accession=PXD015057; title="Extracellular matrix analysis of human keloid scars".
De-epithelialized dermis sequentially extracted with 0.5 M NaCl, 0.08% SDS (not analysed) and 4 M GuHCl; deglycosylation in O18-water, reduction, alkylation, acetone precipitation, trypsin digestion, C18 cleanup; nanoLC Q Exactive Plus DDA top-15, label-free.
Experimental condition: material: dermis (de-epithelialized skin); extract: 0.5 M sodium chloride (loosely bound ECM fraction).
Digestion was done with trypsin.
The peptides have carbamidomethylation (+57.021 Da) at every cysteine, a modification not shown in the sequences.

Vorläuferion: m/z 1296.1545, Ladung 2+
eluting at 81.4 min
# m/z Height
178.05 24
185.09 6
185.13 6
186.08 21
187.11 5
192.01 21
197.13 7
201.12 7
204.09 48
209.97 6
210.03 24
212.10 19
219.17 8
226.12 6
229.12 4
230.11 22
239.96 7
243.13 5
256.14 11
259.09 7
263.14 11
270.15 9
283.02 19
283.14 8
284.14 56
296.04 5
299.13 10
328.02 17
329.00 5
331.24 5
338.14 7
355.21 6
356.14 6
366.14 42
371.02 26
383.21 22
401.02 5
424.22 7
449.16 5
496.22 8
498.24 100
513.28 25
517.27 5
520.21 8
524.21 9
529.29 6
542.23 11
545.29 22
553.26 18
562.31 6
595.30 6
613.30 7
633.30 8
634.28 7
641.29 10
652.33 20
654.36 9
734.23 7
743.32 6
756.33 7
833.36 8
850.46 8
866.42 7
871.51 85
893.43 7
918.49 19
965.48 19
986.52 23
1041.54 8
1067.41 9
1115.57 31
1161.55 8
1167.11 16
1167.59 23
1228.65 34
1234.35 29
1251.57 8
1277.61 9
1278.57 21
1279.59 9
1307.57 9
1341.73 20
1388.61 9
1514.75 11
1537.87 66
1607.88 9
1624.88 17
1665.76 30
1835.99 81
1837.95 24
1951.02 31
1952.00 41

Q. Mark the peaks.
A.
m/z 331.24: y(3) +LAK
m/z 562.31: y(5) +CA
m/z 871.51: y(8) +PVL
m/z 986.52: y(9) +D
m/z 1115.57: y(10) +E
m/z 1228.65: y(11) +L
m/z 1341.73: y(12) +L
m/z 1537.87: y(14) +PV
m/z 1624.88: y(15) +S
m/z 1835.99: y(17) +PN
m/z 918.49: y(17)(2+)
m/z 1951.02: y(18) +D
m/z 1167.11: y(21)(2+) +PWV
m/z 259.09: b(2) +EE
m/z 356.14: b(3) +P
m/z 542.23: b(4) +W
m/z 641.29: b(5) +V
m/z 756.33: b(6) +D
m/z 201.12: y(2)-NH3
m/z 1607.88: y(15)-NH3
m/z 338.14: b(3)-H2O
m/z 524.21: b(4)-H2O
m/z 613.30: a(5)
m/z 299.13: internal-PNS
m/z 383.21: internal-PWV
m/z 498.24: internal-PWVD
m/z 654.36: internal-PVLCAL

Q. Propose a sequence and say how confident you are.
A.
1. EEPWVDPNSPVLLEDPVLCALAK (confidence 99%)